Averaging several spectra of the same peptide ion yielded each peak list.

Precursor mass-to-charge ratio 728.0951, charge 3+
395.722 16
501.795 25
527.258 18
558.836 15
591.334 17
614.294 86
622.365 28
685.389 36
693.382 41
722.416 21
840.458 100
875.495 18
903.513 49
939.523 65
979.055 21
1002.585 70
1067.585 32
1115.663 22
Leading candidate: KPPEQLPIVLQVLLSQSHR
Confidence: confident
Chemical formula: C99H168N28O27
Matched intensity: 93%
Bonds covered: 11 of 18
Residues the ladder does not order: P3-L6, Q16-R19
Fragment ions:
m/z 840.458: y7
m/z 614.294: y5
m/z 1002.585: b9
m/z 939.523: y8
m/z 903.513: b8
m/z 693.382: b6
m/z 685.389: y18+++
m/z 1067.585: y9
m/z 622.365: b11++
m/z 501.795: b9++
m/z 1115.663: b10
m/z 979.055: y17++
m/z 722.416: parent-NH3+++
m/z 527.258: y4
m/z 395.722: b7++

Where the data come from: Taxonomy: Zea mays. Fragmentation by CID.